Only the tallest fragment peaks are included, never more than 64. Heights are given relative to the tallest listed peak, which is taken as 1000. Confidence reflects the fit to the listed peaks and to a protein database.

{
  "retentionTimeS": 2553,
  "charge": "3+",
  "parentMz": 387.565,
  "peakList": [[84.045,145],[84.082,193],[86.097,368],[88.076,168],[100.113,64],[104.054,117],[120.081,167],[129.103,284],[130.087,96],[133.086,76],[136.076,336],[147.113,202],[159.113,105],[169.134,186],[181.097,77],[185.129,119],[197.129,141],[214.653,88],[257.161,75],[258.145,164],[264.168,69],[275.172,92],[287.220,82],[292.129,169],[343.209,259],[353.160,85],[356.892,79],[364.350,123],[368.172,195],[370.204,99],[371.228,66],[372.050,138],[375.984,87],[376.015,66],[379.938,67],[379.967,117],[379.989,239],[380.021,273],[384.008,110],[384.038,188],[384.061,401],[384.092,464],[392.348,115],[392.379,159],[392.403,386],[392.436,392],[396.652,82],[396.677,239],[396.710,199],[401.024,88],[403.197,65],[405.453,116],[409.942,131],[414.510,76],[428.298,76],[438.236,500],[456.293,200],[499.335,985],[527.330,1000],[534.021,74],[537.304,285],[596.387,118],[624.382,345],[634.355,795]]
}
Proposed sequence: SVRLAPVYQK, 99%
Modifications: none
Matched intensity: 51%
Residues the ladder does not order: S1-R3
Annotated peaks:
Imm-Q-NH3 84.05
Imm-K-NH3 84.08
Imm-L/I 86.10
y1-H2O 129.10
y1-NH3 130.09
Imm-Y 136.08
y1 147.11
a2 159.11
y2-H2O 257.16
y2-NH3 258.15
b5^2 264.17
y2 275.17
b3 343.21
a4 428.30
y3 438.24
b4 456.29
a5 499.34
b5 527.33
y4 537.30
a6 596.39
b6 624.38
y5 634.36

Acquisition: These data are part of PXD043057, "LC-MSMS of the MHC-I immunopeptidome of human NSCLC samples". organism=Homo sapiens. No protease was used to prepare these peptides. Instrument | orbitrap.